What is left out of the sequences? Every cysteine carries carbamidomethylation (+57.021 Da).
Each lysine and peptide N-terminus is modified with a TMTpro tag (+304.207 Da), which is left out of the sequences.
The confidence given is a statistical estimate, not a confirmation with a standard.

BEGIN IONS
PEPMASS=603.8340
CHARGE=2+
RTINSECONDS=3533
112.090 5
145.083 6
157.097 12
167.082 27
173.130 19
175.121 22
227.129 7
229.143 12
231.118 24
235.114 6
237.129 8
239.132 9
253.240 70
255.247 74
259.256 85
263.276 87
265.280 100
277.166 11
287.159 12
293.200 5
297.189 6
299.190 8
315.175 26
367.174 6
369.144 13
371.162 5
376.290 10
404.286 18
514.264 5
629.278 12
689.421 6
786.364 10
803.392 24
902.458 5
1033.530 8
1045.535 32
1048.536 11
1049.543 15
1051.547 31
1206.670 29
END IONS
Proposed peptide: VPSTVEDR (0.90)
Molecular formula: C45[13C]7H88N12[15N]2O18
Calculated monoisotopic mass: 1205.6577 Da
Precursor mass error: -3.5 ppm
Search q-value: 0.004
Observed mass: 1205.653 Da
Order not fixed by the main ion series: P2-T4, V5-D7
Matched peaks: {"y1+": 175.121, "a1+": 376.290, "b1+": 404.286, "b4+": 689.421, "y7-NH3+": 786.364, "y7+": 803.392, "precursor+": 1206.670}

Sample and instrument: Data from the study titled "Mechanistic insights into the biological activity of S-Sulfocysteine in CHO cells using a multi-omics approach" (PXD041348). Organism of origin: Cricetulus griseus. Experimental condition: run type: fraction series; strain: CHO-K1 GS; material: cells; extract: tryptic peptides, high pH reversed-phase fraction; fraction: fraction 1. Digestion of the proteins employed trypsin. For these measurements the instrument was timsTOF Pro.